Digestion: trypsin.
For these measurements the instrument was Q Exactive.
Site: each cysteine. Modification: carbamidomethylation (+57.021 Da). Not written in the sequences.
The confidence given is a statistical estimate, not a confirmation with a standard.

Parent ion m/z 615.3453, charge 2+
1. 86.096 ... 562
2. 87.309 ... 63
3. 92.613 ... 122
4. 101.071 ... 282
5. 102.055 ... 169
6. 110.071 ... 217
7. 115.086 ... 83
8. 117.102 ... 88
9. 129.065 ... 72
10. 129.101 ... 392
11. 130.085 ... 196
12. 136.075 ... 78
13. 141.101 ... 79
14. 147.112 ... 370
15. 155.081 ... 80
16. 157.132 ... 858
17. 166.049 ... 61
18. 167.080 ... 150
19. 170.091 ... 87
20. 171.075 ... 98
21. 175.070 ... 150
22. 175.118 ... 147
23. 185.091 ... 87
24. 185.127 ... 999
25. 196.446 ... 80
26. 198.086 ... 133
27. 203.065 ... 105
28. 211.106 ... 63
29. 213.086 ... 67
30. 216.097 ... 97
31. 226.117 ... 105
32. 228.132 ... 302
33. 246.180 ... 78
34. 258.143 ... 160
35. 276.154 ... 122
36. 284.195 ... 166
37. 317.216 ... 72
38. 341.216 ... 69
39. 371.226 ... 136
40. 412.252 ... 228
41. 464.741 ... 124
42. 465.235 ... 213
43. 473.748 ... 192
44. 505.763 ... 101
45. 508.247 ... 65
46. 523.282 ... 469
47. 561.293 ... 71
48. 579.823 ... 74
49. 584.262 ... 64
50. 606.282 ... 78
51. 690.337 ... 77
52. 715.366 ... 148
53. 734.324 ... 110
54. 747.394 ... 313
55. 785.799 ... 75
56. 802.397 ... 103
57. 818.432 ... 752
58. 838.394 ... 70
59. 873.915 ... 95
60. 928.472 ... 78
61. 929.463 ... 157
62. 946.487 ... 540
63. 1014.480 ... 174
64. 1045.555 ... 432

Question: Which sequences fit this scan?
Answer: AIVQASVREEK (confident)

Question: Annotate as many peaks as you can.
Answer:
- immonium L/I, 86.096
- immonium Q, 101.071
- immonium E, 102.055
- y1-H2O, 129.101
- y1-NH3, 130.085
- y1, 147.112
- a2, 157.132
- b2, 185.127
- int(VQ), 228.132
- y2-H2O, 258.143
- y2, 276.154
- b3, 284.195
- int(IVQ), 341.216
- b4, 412.252
- y8-H2O(2+), 464.741
- y8-NH3(2+), 465.235
- y8(2+), 473.748
- y9(2+), 523.282
- y4, 561.293
- y10(2+), 579.823
- y6, 747.394
- y7, 818.432
- y8-H2O, 928.472
- y8-NH3, 929.463
- y8, 946.487
- y9, 1045.555

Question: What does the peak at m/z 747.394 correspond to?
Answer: m/z 747.394 is y6: the last 6 residues (SVREEK), charge 1+.